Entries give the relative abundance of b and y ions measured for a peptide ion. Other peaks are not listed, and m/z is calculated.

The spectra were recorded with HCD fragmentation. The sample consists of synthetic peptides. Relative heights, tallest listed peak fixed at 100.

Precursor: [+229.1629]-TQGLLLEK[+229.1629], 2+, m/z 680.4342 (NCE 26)
331.218 / 55 b1
376.276 / 100 y1
459.276 / 55 b2
505.318 / 57 y2
516.298 / 26 b3
618.402 / 67 y3
629.382 / 67 b4
731.486 / 54 y4
742.466 / 63 b5
844.570 / 12 y5
855.550 / 52 b6
901.592 / 56 y6
984.593 / 68 b7
1029.651 / 46 y7

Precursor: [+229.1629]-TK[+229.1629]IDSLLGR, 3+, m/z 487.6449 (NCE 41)
175.119 / 51 y1
232.140 / 10 y2
331.218 / 8 b1
344.742 / 11 b2 2+
345.224 / 7 y3
401.284 / 6 b3 2+
458.797 / 88 b4 2+
502.313 / 68 b5 2+
545.341 / 100 y5
558.855 / 27 b6 2+
565.858 / 7 y8 2+
615.397 / 4 b7 2+
660.367 / 15 y6
773.452 / 11 y7
916.587 / 4 b4
1003.619 / 4 b5

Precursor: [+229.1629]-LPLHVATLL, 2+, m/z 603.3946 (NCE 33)
245.186 / 5 y2
343.254 / 6 b1
345.729 / 100 b4 2+
346.234 / 28 y3
395.263 / 49 b5 2+
417.271 / 1 y4
430.781 / 51 b6 2+
481.305 / 38 b7 2+
537.847 / 6 b8 2+
553.391 / 23 b3
690.450 / 13 b4
789.518 / 5 b5
860.556 / 2 b6

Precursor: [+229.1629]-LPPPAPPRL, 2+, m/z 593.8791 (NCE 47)
241.658 / 8 y4 2+
288.203 / 4 y2
325.703 / 10 y6 2+
343.254 / 100 b1
374.229 / 14 y7 2+
385.256 / 9 y3
422.756 / 2 y8 2+
440.307 / 17 b2
482.309 / 46 y4
553.346 / 15 y5
650.398 / 56 y6
705.450 / 10 b5
747.451 / 35 y7
802.502 / 2 b6
844.504 / 67 y8

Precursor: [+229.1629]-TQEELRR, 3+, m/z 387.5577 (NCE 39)
166.114 / 3 y2 2+
175.119 / 100 y1
222.656 / 88 y3 2+
287.177 / 21 y4 2+
331.218 / 36 b1
415.728 / 10 y6 2+
444.304 / 6 y3
459.276 / 35 b2
588.319 / 27 b3
717.362 / 17 b4
830.446 / 5 y6

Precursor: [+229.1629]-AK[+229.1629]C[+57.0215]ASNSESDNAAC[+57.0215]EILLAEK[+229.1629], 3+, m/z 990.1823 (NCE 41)
301.207 / 10 b1
329.736 / 4 b2 2+
376.276 / 76 y1
409.752 / 6 b3 2+
445.270 / 9 b4 2+
488.786 / 11 b5 2+
505.318 / 56 y2
545.808 / 29 b6 2+
576.355 / 100 y3
589.324 / 21 b7 2+
653.845 / 30 b8 2+
658.465 / 13 b2
689.440 / 64 y4
697.361 / 13 b9 2+
754.874 / 66 b10 2+
802.524 / 41 y5
811.896 / 49 b11 2+
818.496 / 8 b3
847.414 / 23 b12 2+
882.933 / 10 b13 2+
889.533 / 7 b4
915.608 / 12 y6
962.948 / 2 b14 2+
976.565 / 7 b5
1027.470 / 2 b15 2+
1044.650 / 5 y7
1090.608 / 9 b6
1177.640 / 4 b7
1204.681 / 5 y8
1275.718 / 2 y9
1306.683 / 6 b8
1393.715 / 2 b9
1508.742 / 5 b10
1622.784 / 2 b11

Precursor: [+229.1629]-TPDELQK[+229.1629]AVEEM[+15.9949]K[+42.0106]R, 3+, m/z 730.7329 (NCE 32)
175.119 / 38 y1
331.218 / 100 b1
345.224 / 12 y2
428.271 / 18 b2
492.260 / 8 y3
543.298 / 49 b3
621.302 / 7 y4
635.874 / 31 b7 2+
639.358 / 4 y8 2+
671.393 / 36 b8 2+
672.340 / 20 b4
703.387 / 21 y9 2+
720.927 / 29 b9 2+
750.345 / 4 y5
759.929 / 5 y10 2+
785.424 / 35 b5
824.451 / 12 y11 2+
849.969 / 28 b11 2+
913.483 / 4 b6
920.451 / 3 y7
923.487 / 5 b12 2+
930.490 / 20 y13 2+
1008.540 / 8 b13 2+

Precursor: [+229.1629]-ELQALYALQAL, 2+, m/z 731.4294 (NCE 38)
132.102 / 9 y1
203.139 / 3 y2
331.198 / 2 y3
359.213 / 6 b1
472.297 / 8 b2
600.355 / 23 b3
671.393 / 81 b4
784.477 / 100 b5
947.540 / 31 b6
990.562 / 2 y9
1018.577 / 36 b7
1103.646 / 1 y10
1131.661 / 6 b8